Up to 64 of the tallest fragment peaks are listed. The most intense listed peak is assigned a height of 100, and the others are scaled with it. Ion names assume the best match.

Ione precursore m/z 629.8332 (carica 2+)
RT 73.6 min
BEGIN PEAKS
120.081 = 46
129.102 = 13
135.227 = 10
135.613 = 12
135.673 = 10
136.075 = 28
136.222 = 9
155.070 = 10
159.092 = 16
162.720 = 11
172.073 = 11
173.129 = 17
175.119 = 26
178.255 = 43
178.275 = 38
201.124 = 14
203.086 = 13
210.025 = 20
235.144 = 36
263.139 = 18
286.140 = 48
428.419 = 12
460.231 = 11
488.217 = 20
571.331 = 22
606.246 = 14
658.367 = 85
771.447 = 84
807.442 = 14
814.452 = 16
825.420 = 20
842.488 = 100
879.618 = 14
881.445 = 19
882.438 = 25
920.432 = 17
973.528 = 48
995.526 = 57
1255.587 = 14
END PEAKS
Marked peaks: {"175.119": "y1 +R", "571.331": "y4 +PWI", "658.367": "y5 +S", "771.447": "y6 +I", "842.488": "y7 +A", "973.528": "y8 +M", "286.140": "b3 +GDI", "488.217": "b5 +MA", "173.129": "internal IS-CO", "201.124": "internal IS", "203.086": "internal MA", "159.092": "imm(W)"}
Candidates, best first:
* GDIMAISPWIR (0.99)
PTMs: none; Chemical formula: C57H91N15O15S; Calculated mass: 1257.6540 Da; Explained intensity: 47%; From protein: Solute carrier family 23 member 1 (Slc23a1, Q9Z2J0); Residues: 301-311; Species: Mus musculus; Neutral mass: 1257.652 Da; Residues whose order the peaks leave open: G1-I3, P8-I10

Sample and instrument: Organism(s): Mus musculus. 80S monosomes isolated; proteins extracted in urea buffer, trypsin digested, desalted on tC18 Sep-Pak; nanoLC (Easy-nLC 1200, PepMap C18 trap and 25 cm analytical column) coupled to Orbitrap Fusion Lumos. Recorded for this sample: material: kidney; time: adult; extract: 80S ribosome (monosome) proteins. The digesting enzyme was trypsin. The fragmentation method was HCD, and the measurements were made on Orbitrap Fusion Lumos.